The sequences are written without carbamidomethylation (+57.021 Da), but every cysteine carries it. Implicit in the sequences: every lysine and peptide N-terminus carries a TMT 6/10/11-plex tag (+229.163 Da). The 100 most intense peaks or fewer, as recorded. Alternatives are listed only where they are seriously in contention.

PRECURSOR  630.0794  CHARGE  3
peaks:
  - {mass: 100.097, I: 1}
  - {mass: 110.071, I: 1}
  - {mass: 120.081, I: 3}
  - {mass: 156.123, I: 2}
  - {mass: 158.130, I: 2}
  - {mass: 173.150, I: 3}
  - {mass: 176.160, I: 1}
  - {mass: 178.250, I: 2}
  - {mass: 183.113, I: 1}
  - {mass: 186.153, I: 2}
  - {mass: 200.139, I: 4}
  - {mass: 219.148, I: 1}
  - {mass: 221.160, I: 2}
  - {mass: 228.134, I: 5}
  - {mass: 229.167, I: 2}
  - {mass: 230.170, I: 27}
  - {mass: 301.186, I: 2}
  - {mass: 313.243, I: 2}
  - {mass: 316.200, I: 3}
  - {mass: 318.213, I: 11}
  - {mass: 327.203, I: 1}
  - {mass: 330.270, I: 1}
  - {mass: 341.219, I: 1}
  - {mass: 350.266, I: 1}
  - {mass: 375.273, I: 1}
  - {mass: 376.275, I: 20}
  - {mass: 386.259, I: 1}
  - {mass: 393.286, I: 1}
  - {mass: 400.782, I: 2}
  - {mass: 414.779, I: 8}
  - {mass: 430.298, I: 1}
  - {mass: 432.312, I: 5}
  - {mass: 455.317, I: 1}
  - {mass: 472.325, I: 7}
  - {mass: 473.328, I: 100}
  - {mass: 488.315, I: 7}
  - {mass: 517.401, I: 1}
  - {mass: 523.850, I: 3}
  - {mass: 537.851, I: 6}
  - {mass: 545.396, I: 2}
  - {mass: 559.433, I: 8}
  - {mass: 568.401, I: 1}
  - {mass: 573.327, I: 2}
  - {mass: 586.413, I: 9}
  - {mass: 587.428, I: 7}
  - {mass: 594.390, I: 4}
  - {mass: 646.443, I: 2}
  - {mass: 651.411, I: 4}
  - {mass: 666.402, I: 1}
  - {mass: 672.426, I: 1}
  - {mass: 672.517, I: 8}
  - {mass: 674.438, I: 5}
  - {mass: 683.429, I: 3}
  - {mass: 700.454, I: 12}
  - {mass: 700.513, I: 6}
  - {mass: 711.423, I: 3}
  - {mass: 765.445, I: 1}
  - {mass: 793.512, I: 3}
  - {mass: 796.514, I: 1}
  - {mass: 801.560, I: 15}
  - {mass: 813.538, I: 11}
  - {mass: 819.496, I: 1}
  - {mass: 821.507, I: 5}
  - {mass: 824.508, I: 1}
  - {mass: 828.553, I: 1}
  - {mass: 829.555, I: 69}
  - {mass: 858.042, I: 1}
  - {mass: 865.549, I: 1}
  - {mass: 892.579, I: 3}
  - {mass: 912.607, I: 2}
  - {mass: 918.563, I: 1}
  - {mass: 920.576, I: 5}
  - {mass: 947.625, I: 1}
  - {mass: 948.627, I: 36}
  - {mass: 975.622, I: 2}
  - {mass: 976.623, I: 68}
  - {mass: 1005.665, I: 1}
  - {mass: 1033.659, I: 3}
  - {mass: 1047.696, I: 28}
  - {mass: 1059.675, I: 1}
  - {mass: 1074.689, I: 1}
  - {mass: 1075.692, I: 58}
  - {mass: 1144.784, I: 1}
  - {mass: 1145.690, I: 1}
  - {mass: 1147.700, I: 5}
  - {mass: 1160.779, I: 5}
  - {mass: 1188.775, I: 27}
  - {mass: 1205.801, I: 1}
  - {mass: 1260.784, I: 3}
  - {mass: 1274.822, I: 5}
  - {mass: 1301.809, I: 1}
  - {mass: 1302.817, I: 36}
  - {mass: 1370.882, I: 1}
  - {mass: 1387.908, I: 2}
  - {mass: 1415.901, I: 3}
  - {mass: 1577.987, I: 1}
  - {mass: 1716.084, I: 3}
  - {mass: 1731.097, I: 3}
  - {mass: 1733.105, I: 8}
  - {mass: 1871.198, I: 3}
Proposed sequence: KIEFVLNLPK [0.99]
Mods: only the fixed ones
Formula: C82[13C]12H157N16[15N]3O20
Calculated mass: 1887.2166 Da
Precursor mass error: -0.1 ppm
Matched intensity: 78%
Observed mass: 1887.216 Da
Order not fixed by the main ion series: none
What each peak is:
  376.28 y1
  473.33 y2
  586.41 y3
  700.45 y4
  813.54 y5
  912.61 y6
  1059.68 y7
  1301.81 y9
  651.41 y9(2+)
  587.43 b1
  700.51 b2
  829.56 b3
  976.62 b4
  1075.69 b5
  1188.78 b6
  1302.82 b7
  1415.90 b8
  455.32 y2-H2O
  568.40 y3-H2O
  683.43 y4-NH3
  796.51 y5-NH3
  559.43 a1
  672.52 a2
  801.56 a3
  948.63 a4
  1047.70 a5
  1160.78 a6
  1274.82 a7
  1387.91 a8
  200.14 int LN-CO
  228.13 int LN
  327.20 int VLN
  341.22 int LNL
  120.08 imm F
  230.17 tag ion

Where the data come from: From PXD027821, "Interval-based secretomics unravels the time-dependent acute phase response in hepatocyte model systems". The sample was prepared from Homo sapiens. Secretomes dried, processed by SP3, digested with trypsin/LysC, TMT-labelled, pooled, high-pH reversed-phase fractionated into 8 fractions; nanoLC C18 50 cm, DDA on Q Exactive Plus or Orbitrap Fusion Lumos. Sample details: material: secretome (cell culture supernatant). Peptides were generated by digestion with trypsin.